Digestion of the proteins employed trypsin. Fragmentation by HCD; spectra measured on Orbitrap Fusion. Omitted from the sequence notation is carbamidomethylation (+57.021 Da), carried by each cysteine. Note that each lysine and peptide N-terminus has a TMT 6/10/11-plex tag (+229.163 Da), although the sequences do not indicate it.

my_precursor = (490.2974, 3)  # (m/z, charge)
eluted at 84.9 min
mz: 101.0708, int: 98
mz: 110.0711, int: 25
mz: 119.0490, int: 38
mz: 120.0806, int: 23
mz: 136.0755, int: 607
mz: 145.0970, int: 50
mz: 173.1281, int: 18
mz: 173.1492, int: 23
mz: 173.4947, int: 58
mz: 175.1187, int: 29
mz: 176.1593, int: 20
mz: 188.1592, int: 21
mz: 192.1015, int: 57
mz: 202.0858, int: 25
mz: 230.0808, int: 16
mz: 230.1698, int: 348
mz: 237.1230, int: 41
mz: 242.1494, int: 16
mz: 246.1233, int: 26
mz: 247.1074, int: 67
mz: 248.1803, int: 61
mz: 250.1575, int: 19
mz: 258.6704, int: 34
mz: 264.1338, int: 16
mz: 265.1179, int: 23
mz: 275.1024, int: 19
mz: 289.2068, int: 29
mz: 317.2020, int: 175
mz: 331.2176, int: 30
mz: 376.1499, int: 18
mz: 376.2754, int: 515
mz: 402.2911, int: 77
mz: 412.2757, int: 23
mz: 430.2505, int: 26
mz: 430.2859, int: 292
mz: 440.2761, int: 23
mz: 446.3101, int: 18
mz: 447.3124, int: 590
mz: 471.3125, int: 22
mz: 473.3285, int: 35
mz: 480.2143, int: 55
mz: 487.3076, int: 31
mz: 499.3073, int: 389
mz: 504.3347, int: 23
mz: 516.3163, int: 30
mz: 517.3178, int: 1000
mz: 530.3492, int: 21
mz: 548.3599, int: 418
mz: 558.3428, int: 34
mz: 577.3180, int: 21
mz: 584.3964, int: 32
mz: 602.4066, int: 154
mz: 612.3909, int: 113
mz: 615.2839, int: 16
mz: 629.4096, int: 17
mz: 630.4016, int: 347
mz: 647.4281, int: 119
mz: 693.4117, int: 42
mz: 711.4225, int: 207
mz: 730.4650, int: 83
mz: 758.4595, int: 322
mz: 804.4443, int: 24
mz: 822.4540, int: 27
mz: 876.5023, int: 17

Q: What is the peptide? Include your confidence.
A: SLSLQYTAK (very strong)

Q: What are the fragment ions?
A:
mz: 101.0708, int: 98 [Q immonium]
mz: 110.0711, int: 25 [?]
mz: 119.0490, int: 38 [?]
mz: 120.0806, int: 23 [?]
mz: 136.0755, int: 607 [Y immonium]
mz: 145.0970, int: 50 [?]
mz: 173.1281, int: 18 [?]
mz: 173.1492, int: 23 [?]
mz: 173.4947, int: 58 [?]
mz: 175.1187, int: 29 [?]
mz: 176.1593, int: 20 [?]
mz: 188.1592, int: 21 [?]
mz: 192.1015, int: 57 [?]
mz: 202.0858, int: 25 [?]
mz: 230.0808, int: 16 [?]
mz: 230.1698, int: 348 [whole tag]
mz: 237.1230, int: 41 [YT-CO internal]
mz: 242.1494, int: 16 [LQ internal]
mz: 246.1233, int: 26 [?]
mz: 247.1074, int: 67 [YT-H2O internal]
mz: 248.1803, int: 61 [?]
mz: 250.1575, int: 19 [?]
mz: 258.6704, int: 34 [?]
mz: 264.1338, int: 16 [?]
mz: 265.1179, int: 23 [YT internal]
mz: 275.1024, int: 19 [?]
mz: 289.2068, int: 29 [a1]
mz: 317.2020, int: 175 [b1]
mz: 331.2176, int: 30 [?]
mz: 376.1499, int: 18 [?]
mz: 376.2754, int: 515 [y1]
mz: 402.2911, int: 77 [a2]
mz: 412.2757, int: 23 [b2-H2O]
mz: 430.2505, int: 26 [?]
mz: 430.2859, int: 292 [b2]
mz: 440.2761, int: 23 [?]
mz: 446.3101, int: 18 [?]
mz: 447.3124, int: 590 [y2]
mz: 471.3125, int: 22 [?]
mz: 473.3285, int: 35 [?]
mz: 480.2143, int: 55 [?]
mz: 487.3076, int: 31 [?]
mz: 499.3073, int: 389 [b3-H2O]
mz: 504.3347, int: 23 [?]
mz: 516.3163, int: 30 [?]
mz: 517.3178, int: 1000 [b3]
mz: 530.3492, int: 21 [y3-H2O]
mz: 548.3599, int: 418 [y3]
mz: 558.3428, int: 34 [?]
mz: 577.3180, int: 21 [?]
mz: 584.3964, int: 32 [?]
mz: 602.4066, int: 154 [a4]
mz: 612.3909, int: 113 [b4-H2O]
mz: 615.2839, int: 16 [?]
mz: 629.4096, int: 17 [?]
mz: 630.4016, int: 347 [b4]
mz: 647.4281, int: 119 [?]
mz: 693.4117, int: 42 [y4-H2O]
mz: 711.4225, int: 207 [y4]
mz: 730.4650, int: 83 [a5]
mz: 758.4595, int: 322 [b5]
mz: 804.4443, int: 24 [?]
mz: 822.4540, int: 27 [y5-NH3]
mz: 876.5023, int: 17 [?]

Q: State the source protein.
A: Titin (A0A480SN35), residues 14710 to 14718; the same sequence is also encoded elsewhere (other genes: 19).